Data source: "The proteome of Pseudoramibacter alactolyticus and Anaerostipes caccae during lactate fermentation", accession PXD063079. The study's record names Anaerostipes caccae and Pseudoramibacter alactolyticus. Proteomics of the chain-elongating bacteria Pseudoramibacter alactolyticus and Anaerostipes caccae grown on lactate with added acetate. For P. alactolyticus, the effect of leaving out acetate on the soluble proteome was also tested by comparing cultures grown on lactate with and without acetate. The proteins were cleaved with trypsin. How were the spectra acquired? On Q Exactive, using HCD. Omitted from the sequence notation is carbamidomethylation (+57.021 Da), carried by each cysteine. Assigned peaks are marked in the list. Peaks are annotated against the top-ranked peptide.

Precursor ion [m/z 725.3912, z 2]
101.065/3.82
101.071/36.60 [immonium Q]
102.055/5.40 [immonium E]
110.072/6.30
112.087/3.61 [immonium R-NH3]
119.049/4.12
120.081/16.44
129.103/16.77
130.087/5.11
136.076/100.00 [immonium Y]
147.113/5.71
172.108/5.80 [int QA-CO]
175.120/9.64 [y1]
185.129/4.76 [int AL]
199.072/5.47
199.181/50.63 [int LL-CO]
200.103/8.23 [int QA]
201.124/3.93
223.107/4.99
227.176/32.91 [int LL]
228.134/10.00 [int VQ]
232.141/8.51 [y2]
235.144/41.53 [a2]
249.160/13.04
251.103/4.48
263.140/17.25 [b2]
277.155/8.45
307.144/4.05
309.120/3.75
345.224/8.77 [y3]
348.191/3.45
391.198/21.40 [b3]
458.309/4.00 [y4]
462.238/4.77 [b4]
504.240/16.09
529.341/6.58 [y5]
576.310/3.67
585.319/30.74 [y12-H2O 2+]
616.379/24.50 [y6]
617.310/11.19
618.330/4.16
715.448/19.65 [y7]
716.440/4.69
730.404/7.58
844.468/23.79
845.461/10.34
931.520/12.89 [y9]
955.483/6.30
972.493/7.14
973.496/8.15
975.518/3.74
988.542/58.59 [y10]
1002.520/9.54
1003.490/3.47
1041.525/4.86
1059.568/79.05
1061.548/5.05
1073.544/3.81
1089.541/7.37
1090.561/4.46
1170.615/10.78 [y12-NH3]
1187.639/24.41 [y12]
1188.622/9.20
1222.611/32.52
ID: YVQAGSEVSALLGR [confident, 99%]
Molecular formula: C63H104N18O21
Monoisotopic mass: 1448.7623 Da
Error: +3.8 ppm
Protein match: ATP synthase subunit beta (atpD, B0MJ77)
Position in protein: 249-262
Species: Anaerostipes caccae
Order not shown by the fragments: Y1-V2, S6-E7